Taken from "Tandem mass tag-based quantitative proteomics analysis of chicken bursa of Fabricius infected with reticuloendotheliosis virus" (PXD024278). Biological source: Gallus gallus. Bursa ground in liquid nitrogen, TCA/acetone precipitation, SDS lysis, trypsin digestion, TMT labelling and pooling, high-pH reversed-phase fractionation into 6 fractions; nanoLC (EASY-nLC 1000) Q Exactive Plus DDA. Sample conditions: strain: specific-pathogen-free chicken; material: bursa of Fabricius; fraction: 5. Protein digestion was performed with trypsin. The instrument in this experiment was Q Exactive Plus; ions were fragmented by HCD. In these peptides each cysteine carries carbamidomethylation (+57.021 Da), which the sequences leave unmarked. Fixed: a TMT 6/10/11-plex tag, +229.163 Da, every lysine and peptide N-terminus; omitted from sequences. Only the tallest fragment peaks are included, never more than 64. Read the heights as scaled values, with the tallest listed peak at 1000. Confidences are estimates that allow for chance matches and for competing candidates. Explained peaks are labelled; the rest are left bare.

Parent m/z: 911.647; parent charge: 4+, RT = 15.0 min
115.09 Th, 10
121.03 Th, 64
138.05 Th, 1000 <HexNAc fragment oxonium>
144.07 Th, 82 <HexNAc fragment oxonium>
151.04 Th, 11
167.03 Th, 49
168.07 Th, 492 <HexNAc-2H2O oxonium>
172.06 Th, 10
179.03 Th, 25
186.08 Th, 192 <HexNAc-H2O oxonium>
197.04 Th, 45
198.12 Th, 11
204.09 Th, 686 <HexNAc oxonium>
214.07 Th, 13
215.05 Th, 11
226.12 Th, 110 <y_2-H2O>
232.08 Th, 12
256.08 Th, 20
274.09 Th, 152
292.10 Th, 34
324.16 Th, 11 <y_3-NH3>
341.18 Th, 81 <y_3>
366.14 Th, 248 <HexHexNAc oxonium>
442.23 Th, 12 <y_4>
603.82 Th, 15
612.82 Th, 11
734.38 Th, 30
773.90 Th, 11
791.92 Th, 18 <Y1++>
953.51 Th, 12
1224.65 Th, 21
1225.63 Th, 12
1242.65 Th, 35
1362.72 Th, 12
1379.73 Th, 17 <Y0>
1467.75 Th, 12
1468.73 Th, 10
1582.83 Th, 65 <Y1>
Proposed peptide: GHLNVTSTPQP with an N-glycan of about 2264 Da, composition not settled
Certainty: good, 90%
Neutral mass: 3642.559 Da